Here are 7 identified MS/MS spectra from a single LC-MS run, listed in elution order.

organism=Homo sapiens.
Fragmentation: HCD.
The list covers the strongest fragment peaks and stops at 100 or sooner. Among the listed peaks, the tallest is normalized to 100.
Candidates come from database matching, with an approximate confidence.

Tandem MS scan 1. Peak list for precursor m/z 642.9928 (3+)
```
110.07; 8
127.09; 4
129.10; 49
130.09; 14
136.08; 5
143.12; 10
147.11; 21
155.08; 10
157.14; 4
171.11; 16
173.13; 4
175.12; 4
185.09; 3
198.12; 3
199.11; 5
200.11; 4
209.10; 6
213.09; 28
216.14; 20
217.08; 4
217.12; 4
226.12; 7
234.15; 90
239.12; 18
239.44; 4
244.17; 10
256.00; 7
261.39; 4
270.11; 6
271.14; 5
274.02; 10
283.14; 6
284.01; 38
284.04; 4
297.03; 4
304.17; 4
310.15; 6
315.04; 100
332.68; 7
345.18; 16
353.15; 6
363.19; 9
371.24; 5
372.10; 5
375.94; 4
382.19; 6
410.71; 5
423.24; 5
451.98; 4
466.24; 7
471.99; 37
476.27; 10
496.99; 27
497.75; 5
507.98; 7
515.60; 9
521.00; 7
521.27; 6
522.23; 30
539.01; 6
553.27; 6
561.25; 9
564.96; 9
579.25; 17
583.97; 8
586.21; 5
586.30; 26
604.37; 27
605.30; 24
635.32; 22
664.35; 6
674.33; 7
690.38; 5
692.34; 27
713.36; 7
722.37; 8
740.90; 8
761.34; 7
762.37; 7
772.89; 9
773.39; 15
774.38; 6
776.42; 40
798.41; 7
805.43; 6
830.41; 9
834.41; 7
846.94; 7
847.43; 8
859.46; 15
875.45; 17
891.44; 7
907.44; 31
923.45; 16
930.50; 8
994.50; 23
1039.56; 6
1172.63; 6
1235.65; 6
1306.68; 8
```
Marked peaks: y1 +K (147.11) | y2 +S (234.15) | y3 +E (363.19) | y4 +I (476.27) | y5 +K (604.37) | y7 +GD (776.42) | y8 +M[Oxidation] (923.45) | y9 +A (994.50) | y9 2+ (497.75) | y11 +IQ (1235.65) | y12 +A (1306.68) | y13 2+ +H (722.37) | y14 2+ +T (772.89) | y15 2+ +D (830.41) | y16 3+ +P (586.30) | y17 2+ +G (907.44) | y17 3+ (605.30) | b2 +IG (171.11) | b7 (692.34) | b8 +I (805.43) | b16 2+ (847.43) | y1-H2O (129.10) | y1-NH3 (130.09) | y2-H2O (216.14) | y2-NH3 (217.12) | y3-H2O (345.18) | y8-CH4SO (859.46) | y9-CH4SO (930.50) | y10-NH3 2+ (553.27) | y13-H2O 2+ (713.36) | y14-CH4SO 2+ (740.90) | y15-CH4SO 2+ (798.41) | b5-H2O (466.24) | b7-H2O (674.33) | b15-NH3 2+ (774.38) | a2 (143.12) | a7 (664.35) | internal-GPD (270.11) | internal-THA (310.15) | internal-THAI (423.24) | internal-PDTHA (522.23) | internal-PDTHAI (635.32) | Imm-H (110.07) | y14 2+ isotope (773.39)
Suggested sequence: IGPDTHAIQAM[Oxidation]GDKIESK
Match confidence: confident, 99%
Not ruled out: none
Mods: oxidation on M11 | Monoisotopic mass: 1925.9517 Da | Error: +2.5 ppm

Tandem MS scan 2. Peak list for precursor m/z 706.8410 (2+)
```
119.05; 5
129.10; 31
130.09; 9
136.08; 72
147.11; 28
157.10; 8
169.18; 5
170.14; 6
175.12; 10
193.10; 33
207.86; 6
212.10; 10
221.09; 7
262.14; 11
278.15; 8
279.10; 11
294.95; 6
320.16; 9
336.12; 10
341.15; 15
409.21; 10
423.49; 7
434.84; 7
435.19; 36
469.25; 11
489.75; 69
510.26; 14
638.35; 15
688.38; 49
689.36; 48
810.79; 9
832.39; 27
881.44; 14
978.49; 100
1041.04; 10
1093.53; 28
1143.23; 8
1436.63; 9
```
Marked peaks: y1 +K (147.11) | y2 +D (262.14) | y3 +F (409.21) | y4 +T (510.26) | y5 +K (638.35) | y7 +NE (881.44) | y8 +P (978.49) | y8 2+ (489.75) | y9 +D (1093.53) | b2 +VG (157.10) | b3 +Y (320.16) | b4 +D (435.19) | y1-NH3 (130.09) | a2 (129.10) | internal-GY-CO (193.10) | internal-PN (212.10) | internal-GY (221.09) | internal-YD (279.10) | internal-GYD (336.12) | internal-PNE (341.15) | internal-PNEK (469.25) | Imm-Y (136.08)
Suggested sequence: VGYDPNEKTFDK
Match confidence: confident, 99%
Not ruled out: none
Mods: none | Monoisotopic mass: 1411.6620 Da | Error: +3.9 ppm

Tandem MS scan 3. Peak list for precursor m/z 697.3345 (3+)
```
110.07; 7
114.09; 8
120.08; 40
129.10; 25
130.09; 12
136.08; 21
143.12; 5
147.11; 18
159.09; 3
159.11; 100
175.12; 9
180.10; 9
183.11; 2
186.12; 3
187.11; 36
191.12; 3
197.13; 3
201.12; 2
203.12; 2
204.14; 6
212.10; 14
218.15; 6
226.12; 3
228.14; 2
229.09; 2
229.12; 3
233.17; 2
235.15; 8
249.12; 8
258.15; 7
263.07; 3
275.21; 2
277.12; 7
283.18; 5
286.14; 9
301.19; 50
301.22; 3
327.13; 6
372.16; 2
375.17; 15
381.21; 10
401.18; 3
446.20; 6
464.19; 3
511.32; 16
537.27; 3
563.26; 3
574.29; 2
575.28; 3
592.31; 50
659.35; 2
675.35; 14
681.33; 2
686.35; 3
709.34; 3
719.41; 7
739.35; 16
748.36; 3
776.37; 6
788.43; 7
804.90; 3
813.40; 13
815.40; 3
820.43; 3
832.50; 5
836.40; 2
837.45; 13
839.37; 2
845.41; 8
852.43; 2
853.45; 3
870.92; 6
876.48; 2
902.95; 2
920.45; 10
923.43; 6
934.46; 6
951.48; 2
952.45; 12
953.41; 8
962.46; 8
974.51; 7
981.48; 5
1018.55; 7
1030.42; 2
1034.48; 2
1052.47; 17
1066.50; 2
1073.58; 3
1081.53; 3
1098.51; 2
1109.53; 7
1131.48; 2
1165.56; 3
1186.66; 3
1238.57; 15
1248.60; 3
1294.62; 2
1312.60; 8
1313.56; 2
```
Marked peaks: y1 +K (147.11) | y2 +A (218.15) | y3 +Y (381.21) | y5 +PN (592.31) | y6 +M[Oxidation] (739.35) | y7 +I (852.43) | y8 +E (981.48) | y13 2+ (845.41) | y15 2+ +VD (952.45) | b2 +SV (187.11) | b6 (686.35) | b7 +E (815.40) | b8 +F (962.46) | b9 +F (1109.53) | b10 +E (1238.57) | y1-H2O (129.10) | y1-NH3 (130.09) | y2-NH3 (201.12) | y5-NH3 (575.28) | y6-CH4SO (675.35) | y7-CH4SO (788.43) | y13-CH4SO 2+ (813.40) | y13-H2O 2+ (836.40) | y15-CH4SO 2+ (920.45) | a2 (159.11) | a9 (1081.53) | internal-PN (212.10) | internal-EF-CO (249.12) | internal-EF (277.12) | internal-PNY (375.17) | internal-PNYA (446.20) | Imm-F (120.08) | Imm-Y (136.08)
Suggested sequence: SVVDEREFFEIM[Oxidation]PNYAK
Match confidence: confident, 99%
Not ruled out: none
Mods: oxidation on M12 | Monoisotopic mass: 2088.9826 Da | Error: -0.5 ppm

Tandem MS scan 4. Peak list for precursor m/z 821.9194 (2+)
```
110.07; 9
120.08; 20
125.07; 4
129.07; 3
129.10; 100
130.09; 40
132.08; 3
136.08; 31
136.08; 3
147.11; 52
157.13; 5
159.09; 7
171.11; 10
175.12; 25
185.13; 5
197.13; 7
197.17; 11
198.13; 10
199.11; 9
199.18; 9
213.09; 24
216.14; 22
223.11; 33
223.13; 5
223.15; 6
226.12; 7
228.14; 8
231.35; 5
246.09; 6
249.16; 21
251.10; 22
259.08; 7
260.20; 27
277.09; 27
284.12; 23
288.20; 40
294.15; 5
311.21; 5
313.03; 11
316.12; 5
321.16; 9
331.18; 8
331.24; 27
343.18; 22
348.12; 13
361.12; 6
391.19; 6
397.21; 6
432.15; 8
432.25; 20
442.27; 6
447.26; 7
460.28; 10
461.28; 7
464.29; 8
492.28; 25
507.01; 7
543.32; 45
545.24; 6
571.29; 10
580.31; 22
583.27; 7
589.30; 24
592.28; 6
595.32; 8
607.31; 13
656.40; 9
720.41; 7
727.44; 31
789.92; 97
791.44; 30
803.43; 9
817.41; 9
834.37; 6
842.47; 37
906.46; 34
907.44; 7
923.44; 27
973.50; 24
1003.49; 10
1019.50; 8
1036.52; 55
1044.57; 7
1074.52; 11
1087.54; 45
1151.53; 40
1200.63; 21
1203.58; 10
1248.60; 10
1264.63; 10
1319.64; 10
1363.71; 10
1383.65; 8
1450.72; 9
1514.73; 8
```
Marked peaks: y1 +K (147.11) | y2 +I (260.20) | y3 +A (331.24) | y4 +E (460.28) | y5 +M[Oxidation] (607.31) | y7 +AI (791.44) | y8 +D (906.46) | y11 +LNM (1264.63) | y13 +SY (1514.73) | b2 +KS (216.14) | b4 +YL (492.28) | b8 (923.44) | b9 +I (1036.52) | b10 2+ +M[Oxidation] (592.28) | b12 +EA (1383.65) | y1-H2O (129.10) | y1-NH3 (130.09) | y4-H2O (442.27) | y5-CH4SO (543.32) | y6-CH4SO (656.40) | y7-CH4SO (727.44) | y8-CH4SO (842.47) | y9-CH4SO (973.50) | y11-CH4SO (1200.63) | b2-H2O (198.13) | b2-NH3 (199.11) | b5-NH3 (589.30) | b7-H2O (834.37) | b9-NH3 (1019.50) | b10-H2O 2+ (583.27) | b11-CH4SO (1248.60) | b12-CH4SO (1319.64) | a4 (464.29) | precursor-CH4SO 2+ (789.92) | internal-M[Oxidation]EA (348.12) | internal-NMD (361.12) | internal-NMDA (432.15) | Imm-Y (136.08)
Suggested sequence: KSYLNMDAIM[Oxidation]EAIK
Match confidence: confident, 99%
Not ruled out: none
Mods: oxidation on M10 | Monoisotopic mass: 1641.8106 Da | Error: +8.3 ppm

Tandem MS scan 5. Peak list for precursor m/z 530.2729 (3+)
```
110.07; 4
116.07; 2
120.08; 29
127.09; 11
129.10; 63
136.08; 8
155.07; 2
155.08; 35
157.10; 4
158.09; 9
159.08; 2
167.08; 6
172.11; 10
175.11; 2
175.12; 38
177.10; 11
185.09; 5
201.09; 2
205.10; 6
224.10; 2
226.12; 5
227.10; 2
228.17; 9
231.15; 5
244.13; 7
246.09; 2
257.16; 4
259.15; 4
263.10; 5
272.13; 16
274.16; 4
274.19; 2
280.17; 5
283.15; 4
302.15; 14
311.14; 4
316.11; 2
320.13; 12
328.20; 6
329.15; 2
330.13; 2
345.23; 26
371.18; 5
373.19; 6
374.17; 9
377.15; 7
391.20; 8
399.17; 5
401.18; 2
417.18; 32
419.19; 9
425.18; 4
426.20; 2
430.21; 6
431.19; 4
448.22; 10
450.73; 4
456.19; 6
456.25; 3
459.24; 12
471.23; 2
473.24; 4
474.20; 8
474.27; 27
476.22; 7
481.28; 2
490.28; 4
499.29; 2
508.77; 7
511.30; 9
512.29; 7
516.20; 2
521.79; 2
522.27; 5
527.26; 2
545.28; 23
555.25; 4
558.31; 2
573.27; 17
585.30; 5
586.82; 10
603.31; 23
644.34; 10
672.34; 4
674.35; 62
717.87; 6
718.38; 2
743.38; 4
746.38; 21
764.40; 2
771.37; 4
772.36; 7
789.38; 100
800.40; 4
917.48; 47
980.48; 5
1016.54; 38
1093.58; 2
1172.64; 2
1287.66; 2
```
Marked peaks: y1 +R (175.12) | y2 +V (274.19) | y3 +A (345.23) | y4 +E (474.27) | y5 +E (603.31) | y6 +A (674.35) | y7 +D (789.38) | y8 +K (917.48) | y8 2+ (459.24) | y9 +V (1016.54) | y9 2+ (508.77) | y10 2+ +V (558.31) | y11 +G (1172.64) | y11 2+ (586.82) | y12 +D (1287.66) | y12 2+ (644.34) | y13 2+ +F (717.87) | y14 2+ +G (746.38) | b2 +PG (155.08) | b3 +F (302.15) | b4 +D (417.18) | b5 +G (474.20) | b6 +V (573.27) | b7 +V (672.34) | y1-NH3 (158.09) | y2-NH3 (257.16) | y3-NH3 (328.20) | y4-H2O (456.25) | y5-H2O (585.30) | y7-H2O (771.37) | y7-NH3 (772.36) | y8-NH3 2+ (450.73) | b4-H2O (399.17) | b5-H2O (456.19) | b6-H2O (555.25) | a2 (127.09) | a3 (274.16) | a6 (545.28) | internal-GV-CO (129.10) | internal-GV (157.10) | internal-GF-CO (177.10) | internal-AE (201.09) | internal-GF (205.10) | internal-VK (228.17) | internal-KD (244.13) | internal-FD (263.10) | internal-DGV (272.13) | internal-DAE (316.11) | internal-GFD (320.13) | internal-AEE (330.13) | internal-GFDG (377.15) | internal-FDGV (419.19) | Imm-F (120.08)
Suggested sequence: PGFDGVVKDAEEAVR
Match confidence: confident, 99%
Not ruled out: none
Mods: none | Monoisotopic mass: 1587.7893 Da | Error: +4.8 ppm

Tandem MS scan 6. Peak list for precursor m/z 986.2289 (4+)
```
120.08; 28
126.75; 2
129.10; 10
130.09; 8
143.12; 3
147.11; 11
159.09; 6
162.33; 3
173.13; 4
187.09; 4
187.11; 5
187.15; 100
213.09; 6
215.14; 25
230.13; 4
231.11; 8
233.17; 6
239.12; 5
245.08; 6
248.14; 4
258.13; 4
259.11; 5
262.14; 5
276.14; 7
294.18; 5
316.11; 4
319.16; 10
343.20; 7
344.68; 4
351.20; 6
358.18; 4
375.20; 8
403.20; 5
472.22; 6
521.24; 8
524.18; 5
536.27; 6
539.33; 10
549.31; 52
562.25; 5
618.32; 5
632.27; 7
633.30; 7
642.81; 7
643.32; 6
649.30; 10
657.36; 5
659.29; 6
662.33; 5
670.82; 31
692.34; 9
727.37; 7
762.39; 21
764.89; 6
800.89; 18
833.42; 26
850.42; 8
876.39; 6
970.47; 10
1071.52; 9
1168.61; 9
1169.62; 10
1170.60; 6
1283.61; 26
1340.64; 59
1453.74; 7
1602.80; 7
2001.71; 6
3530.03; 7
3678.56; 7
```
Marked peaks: y1 +K (147.11) | y2 +D (262.14) | y3 +G (319.16) | y5 +AM (521.24) | y6 +Q (649.30) | y7 +I (762.39) | y8 +A (833.42) | y10 +TH (1071.52) | y10 2+ (536.27) | y12 +PD (1283.61) | y13 +G (1340.64) | y13 2+ (670.82) | y14 2+ +I (727.37) | y15 2+ +F (800.89) | y16 2+ +V (850.42) | y1-H2O (129.10) | y1-NH3 (130.09) | y6-NH3 (632.27) | y12-H2O 2+ (633.30) | internal-PD (213.09) | internal-TH (239.12) | internal-ED (245.08) | internal-AED (316.11) | Imm-F (120.08)
Suggested sequence: [Acetyl]-YGFLSENKEFARC[Carbamidomethyl]LAAEDVVFIGPDTHAIQAMGDK
Match confidence: probable, 90%
Not ruled out: none
Mods: acetylation on the N-terminus and carbamidomethylation on C13 | Monoisotopic mass: 3940.8764 Da | Error: +2.6 ppm

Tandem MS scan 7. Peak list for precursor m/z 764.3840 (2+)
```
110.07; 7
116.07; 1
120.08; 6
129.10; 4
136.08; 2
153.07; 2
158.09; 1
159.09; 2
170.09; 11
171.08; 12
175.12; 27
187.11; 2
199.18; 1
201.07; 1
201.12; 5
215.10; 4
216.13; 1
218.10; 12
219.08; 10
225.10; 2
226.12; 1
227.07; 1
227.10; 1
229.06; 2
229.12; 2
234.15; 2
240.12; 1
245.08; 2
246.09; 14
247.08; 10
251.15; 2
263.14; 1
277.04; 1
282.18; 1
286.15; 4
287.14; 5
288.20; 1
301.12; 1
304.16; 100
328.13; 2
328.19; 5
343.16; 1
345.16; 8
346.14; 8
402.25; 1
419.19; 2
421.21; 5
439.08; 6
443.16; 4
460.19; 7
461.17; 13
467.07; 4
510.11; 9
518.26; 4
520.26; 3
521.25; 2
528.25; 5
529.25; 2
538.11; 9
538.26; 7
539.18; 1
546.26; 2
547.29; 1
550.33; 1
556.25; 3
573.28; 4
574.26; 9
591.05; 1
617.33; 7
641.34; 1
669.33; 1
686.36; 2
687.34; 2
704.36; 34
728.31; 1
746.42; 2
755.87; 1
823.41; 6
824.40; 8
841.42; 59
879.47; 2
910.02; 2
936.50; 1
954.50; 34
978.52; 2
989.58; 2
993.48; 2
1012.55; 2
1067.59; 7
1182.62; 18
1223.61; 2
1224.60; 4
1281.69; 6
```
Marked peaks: y1 +R (175.12) | y2 +E (304.16) | y3 +D (419.19) | y4 +V (518.26) | y5 +V (617.33) | y6 +S (704.36) | y7 +H (841.42) | y7 2+ (421.21) | y8 +I (954.50) | y9 +I (1067.59) | y10 +D (1182.62) | y11 +V (1281.69) | y11 2+ (641.34) | b2 +N[Deamidated]M (247.08) | b3 +V (346.14) | b4 +D (461.17) | b5 +I (574.26) | b6 +I (687.34) | b7 +H (824.40) | b11 (1224.60) | y1-NH3 (158.09) | y2-H2O (286.15) | y2-NH3 (287.14) | y6-H2O (686.36) | y7-H2O (823.41) | y8-H2O (936.50) | b2-H2O (229.06) | b3-H2O (328.13) | b4-H2O (443.16) | b5-H2O (556.25) | b6-H2O (669.33) | b9-NH3 (993.48) | a2 (219.08) | a5 (546.26) | precursor-NH3 2+ (755.87) | internal-SV (187.11) | internal-DI-CO (201.12) | internal-VD (215.10) | internal-HS (225.10) | internal-DE-H2O (227.07) | internal-DI (229.12) | internal-DE (245.08) | internal-IH (251.15) | internal-VDI (328.19) | Imm-H (110.07)
Suggested sequence: N[Deamidated]MVDIIHSVVDER
Match confidence: confident, 98%
Not ruled out: none
Mods: deamidation on N1 | Monoisotopic mass: 1526.7399 Da | Error: +8.9 ppm